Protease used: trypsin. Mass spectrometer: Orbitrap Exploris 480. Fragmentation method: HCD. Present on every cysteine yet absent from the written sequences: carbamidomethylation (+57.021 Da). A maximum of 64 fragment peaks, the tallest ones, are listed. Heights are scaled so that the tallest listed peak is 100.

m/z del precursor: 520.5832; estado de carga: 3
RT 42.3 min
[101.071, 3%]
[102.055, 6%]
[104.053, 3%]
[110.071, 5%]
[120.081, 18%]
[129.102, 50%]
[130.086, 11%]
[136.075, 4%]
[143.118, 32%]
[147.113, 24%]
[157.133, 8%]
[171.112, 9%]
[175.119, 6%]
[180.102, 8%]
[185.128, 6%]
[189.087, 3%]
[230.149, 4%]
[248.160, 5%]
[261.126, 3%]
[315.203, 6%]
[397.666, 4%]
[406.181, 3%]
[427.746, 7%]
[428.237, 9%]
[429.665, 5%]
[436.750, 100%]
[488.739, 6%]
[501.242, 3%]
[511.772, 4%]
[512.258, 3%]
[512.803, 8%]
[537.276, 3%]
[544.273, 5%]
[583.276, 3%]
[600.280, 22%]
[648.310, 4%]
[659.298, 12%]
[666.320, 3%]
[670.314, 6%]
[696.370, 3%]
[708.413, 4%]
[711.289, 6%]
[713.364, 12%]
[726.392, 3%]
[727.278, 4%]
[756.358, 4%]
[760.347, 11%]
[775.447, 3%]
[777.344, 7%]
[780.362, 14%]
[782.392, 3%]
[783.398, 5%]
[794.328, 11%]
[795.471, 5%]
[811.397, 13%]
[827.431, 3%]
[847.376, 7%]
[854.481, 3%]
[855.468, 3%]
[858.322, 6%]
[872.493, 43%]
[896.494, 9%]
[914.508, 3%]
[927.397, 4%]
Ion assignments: y1-H2O+ = 129.102, y1-NH3+ = 130.086, y1+ = 147.113, y3+ = 315.203, y5+ = 544.273, b5+ = 600.280, y6+ = 659.298, b6+ = 713.364, y7+ = 760.347, b7-H2O+ = 782.392, y8+ = 847.376
Proposed peptide: KPCVDISTDDNPAK 99%
Mods: only the fixed ones | Chemical formula: C64H106N18O25S | Share of listed intensity explained: 26% | Source protein: site-specific DNA-methyltransferase (adenine-specific) (DWX27_01965, A0A412PJZ8)
Probably co-isolated: IM[+15.9949]NESQFR (2+), giving y1+ = 175.119, b2+ = 261.126, y4+ = 537.276, y5+ = 666.320, y6+ = 780.362, y7+ = 927.397